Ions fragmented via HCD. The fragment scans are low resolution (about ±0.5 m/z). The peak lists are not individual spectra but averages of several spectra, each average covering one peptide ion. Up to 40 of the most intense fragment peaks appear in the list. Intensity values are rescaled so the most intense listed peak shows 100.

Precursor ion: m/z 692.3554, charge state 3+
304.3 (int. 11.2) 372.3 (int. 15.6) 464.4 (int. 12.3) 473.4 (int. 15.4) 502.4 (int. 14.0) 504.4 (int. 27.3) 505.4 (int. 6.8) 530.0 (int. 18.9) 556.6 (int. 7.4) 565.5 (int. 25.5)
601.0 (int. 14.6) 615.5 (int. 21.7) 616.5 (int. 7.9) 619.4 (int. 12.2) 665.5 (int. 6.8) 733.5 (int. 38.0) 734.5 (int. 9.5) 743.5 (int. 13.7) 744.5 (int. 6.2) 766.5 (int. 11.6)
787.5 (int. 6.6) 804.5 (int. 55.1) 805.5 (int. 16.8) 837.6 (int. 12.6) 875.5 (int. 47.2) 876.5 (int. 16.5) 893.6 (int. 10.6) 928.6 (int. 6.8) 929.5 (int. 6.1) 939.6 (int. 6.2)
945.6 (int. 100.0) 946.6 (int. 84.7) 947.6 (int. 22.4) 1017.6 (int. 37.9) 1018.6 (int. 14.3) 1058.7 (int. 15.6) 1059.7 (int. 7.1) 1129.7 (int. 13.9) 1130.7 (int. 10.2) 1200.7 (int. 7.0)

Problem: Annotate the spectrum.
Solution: 945.6 [b8]; 804.5 [y7]; 875.5 [y8]; 733.5 [y6]; 1017.6 [y10]; 504.4 [y4]; 565.5 [b10++]; 615.5 [b5]; 530.0 [b9++]; 805.5 [y7 isotope]; 876.5 [y8 isotope]; 1058.7 [b9]; 372.3 [b6++]; 473.4 [b8++]; 601.0 [b11++]; 1018.6 [y10 isotope]; 502.4 [b4]; 1129.7 [b10]; 743.5 [b6]; 619.4 [y5]; 304.3 [y2 or b2]; 734.5 [y6 isotope]; 616.5 [b5 isotope]; 556.6 [b10-H2O++]; 1059.7 [b9 isotope]; 1200.7 [b11]; 505.4 [y4 isotope]; 744.5 [b6 isotope]

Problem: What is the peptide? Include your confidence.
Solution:
- RFPTLQSDIAAAANDSLER - 99%

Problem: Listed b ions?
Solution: b4, b5, b6, b8, b9, b10 and b11.

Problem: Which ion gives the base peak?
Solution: m/z 945.6 is identified as b8, representing the first 8 residues (RFPTLQSD), charge 1+.

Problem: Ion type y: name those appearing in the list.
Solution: y4, y5, y6, y7, y8 and y10.